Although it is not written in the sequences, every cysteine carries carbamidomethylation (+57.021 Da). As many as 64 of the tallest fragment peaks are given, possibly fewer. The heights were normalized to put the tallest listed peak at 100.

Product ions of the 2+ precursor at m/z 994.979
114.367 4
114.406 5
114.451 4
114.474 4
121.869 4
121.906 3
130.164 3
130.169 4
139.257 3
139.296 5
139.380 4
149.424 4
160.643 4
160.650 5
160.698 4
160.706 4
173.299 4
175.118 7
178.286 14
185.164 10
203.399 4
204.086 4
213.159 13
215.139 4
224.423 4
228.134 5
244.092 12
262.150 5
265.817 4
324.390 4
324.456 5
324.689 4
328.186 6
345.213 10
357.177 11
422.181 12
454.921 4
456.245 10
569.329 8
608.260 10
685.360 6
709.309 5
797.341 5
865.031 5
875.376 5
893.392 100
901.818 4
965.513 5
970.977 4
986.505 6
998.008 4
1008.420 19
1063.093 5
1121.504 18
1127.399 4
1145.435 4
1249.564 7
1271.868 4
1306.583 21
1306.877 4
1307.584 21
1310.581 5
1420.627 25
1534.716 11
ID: VIDQLNGQLDPSTWCSR
Confidence: 99%
Modified residues: only the fixed ones; Formula: C84H133N25O29S; Calculated mass: 1987.9422 Da; Cleavages seen: 14 of 16; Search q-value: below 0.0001
Fragment matches: 175.118 y1, 185.164 a2, 213.159 b2, 228.134 int LN, 244.092 int DQ, 262.150 y2, 328.186 b3, 357.177 int IDQ, 422.181 y3, 456.245 b4, 569.329 b5, 608.260 y4, 709.309 y5, 875.376 y7-H2O, 893.392 y7, 1008.420 y8, 1121.504 y9, 1249.564 y10, 1306.583 y11, 1307.584 y11 13C, 1420.627 y12

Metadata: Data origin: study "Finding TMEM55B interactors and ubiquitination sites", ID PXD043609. The biological source of the sample is Homo sapiens. Adenovirus-expressed TMEM55B-WT-GFP or P66A-GFP in U2OS cells, ±300 µM NaAsO2 for 2 h; GFP-Trap immunoprecipitation, SDS-PAGE gel bands, TCEP/chloroacetamide, chymotrypsin digestion; nanoLC (Ultimate 3000) on Orbitrap Fusion Lumos; Mascot/Proteome Discoverer label-free AUC. Conditions of this sample: strain: U2OS; material: cells; genotype: overexpression of TMEM55B-GFP; extract: GFP immunoprecipitation, gel bands. For these measurements the instrument was Orbitrap Fusion Lumos and fragmentation was done by HCD.